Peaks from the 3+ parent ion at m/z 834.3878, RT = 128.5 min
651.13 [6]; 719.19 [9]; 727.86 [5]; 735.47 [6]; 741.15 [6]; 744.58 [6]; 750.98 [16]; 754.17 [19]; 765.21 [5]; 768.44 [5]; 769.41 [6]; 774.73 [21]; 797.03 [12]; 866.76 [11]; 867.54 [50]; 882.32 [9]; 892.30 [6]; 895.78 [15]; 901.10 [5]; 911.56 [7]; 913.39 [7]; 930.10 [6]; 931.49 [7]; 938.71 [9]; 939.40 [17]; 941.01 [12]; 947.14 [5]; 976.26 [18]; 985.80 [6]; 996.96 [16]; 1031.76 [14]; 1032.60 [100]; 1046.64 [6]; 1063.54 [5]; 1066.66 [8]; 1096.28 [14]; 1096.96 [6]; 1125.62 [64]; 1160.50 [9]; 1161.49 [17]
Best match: DRSEFFTNVSHWIIGSDAWAY (90%)
Modified residues: none
Formula: C116H157N29O34
Mass error: -1.3 ppm
Explained intensity: 20%
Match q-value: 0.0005
Protein match: Sulfite reductase [NADPH] subunit beta (sir1, Q1K9C2)
Residues: 513-533
Species: Schizosaccharomyces pombe
Measured neutral mass: 2500.142 Da
Stretches of unproven order: D1-V9, S10-I13, D17-A18, W19-A20
Fragment matches: y8 = 882.32, b9 = 1096.28, b14²⁺ = 866.76, b15²⁺ = 895.78, b16²⁺ = 939.40, b18²⁺ = 1031.76, b20²⁺ = 1160.50, b6-NH3 = 765.21, b12²⁺ or a6 = 754.17

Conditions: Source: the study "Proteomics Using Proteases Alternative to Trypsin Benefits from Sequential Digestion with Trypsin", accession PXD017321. Species sampled: Schizosaccharomyces pombe OY26. The study compares proteases alternative to trypsin (elastase, AspN, GluC, chymotrypsin, proteinase K), alone or in sequential digestion with trypsin, for protein identification and sequence coverage in fission yeast whole cell lysates. The runs deposited here are replicate digests of one lysate with AspN or GluC. The sample: strain: oy26; material: whole cell lysate; extract: in-gel digest with AspN. Protease: Asp-N. Measured on LTQ Orbitrap Elite (CID). MS2 resolution: low (0.5 m/z tolerance).